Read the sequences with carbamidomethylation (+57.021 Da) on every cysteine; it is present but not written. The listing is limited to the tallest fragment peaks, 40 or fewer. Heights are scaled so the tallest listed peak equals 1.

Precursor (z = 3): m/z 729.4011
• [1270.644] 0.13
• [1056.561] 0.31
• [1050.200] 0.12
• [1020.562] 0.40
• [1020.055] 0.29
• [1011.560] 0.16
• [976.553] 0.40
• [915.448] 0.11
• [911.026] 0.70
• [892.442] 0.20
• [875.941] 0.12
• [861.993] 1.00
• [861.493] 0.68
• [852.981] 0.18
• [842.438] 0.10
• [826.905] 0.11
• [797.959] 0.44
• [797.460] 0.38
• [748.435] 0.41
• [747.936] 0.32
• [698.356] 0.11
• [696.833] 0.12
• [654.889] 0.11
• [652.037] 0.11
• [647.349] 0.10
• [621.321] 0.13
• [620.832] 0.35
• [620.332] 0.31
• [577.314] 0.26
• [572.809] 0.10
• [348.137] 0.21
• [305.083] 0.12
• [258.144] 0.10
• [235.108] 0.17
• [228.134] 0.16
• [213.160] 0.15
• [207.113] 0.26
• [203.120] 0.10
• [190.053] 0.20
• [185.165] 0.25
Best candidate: FSMVQVWPVRQVRPVTEK
Conf.: 0.90
Molecular formula: C100H160N28O25S | Explained intensity: 64% | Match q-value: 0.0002 | Protein: V-type proton ATPase catalytic subunit A (Atp6v1a, P50516) | Measured neutral mass: 2185.181 Da
Matched peaks:
- 207.113: a2
- 228.134: internal-VQ
- 235.108: b2
- 258.144: y2-18
- 348.137: b3-18
- 654.889: y11^2
- 747.936: y12^2
- 748.435: y12^2 iso1
- 797.460: y13^2
- 797.959: y13^2 iso1
- 852.981: y14-17^2
- 861.493: y14^2
- 861.993: y14^2 iso1
- 911.026: y15^2
- 976.553: y16^2
- 1011.560: b17-18^2
- 1020.055: y17^2
- 1020.562: b17^2

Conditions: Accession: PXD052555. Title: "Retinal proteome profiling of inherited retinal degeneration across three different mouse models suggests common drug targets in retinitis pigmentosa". Source species: Mus musculus. Retinal proteomes of inherited retinal degeneration mouse models were compared with age- and sex-matched wild-type mice to find shared disease pathways and possible drug targets in retinitis pigmentosa. This set holds the rd10 cohort reared in darkness to postnatal day 28, then moved to cyclic light and sampled at postnatal day 38, with 6 rd10 and 6 wild-type retinas analysed by data-dependent acquisition. Recorded for this sample: material: retina; genotype: wild type; health: healthy; time: postnatal day 38; setting: dark rearing to postnatal day 28, then cyclic light rearing for 9 days; sex: female. Cleavage enzyme: trypsin. Spectra were recorded on Q Exactive using HCD fragmentation.